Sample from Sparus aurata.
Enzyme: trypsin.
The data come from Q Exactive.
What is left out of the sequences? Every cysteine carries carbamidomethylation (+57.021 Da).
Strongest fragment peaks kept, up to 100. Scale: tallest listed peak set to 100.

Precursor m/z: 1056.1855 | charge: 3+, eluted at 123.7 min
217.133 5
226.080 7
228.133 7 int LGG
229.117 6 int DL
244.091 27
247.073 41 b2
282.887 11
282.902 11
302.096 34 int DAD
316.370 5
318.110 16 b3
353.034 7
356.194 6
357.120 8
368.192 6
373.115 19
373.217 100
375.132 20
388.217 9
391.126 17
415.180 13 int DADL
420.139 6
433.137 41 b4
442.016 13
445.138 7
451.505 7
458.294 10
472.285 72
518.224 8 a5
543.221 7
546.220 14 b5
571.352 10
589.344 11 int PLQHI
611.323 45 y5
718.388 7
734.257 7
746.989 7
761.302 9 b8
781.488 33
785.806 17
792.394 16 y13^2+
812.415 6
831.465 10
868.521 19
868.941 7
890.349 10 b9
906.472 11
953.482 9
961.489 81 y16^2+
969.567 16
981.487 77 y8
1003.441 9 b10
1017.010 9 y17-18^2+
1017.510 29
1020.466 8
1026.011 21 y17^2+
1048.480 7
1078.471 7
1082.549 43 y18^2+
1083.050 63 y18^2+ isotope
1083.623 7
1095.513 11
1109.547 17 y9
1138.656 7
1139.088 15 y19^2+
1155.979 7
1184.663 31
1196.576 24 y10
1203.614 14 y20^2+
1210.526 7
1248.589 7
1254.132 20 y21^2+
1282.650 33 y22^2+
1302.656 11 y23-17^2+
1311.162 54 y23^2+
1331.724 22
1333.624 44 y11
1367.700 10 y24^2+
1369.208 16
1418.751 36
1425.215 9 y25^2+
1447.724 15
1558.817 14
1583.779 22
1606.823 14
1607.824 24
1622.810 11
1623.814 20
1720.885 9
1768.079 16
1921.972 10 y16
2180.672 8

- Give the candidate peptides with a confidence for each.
  1. MDADLGGTEILEPLQHIHSQPCIPNQPR: 99%

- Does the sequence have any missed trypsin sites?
  It has none.

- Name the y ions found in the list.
  y5, y8, y9, y10, y11, y13, y16, y17, y18, y19, y20, y21, y22, y23, y24 and y25.

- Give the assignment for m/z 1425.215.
  The peak at m/z 1425.215 is the ion y25^2+, which here means the last 25 residues (DLGGTEILEPLQHIHSQPCIPNQPR), charge 2+.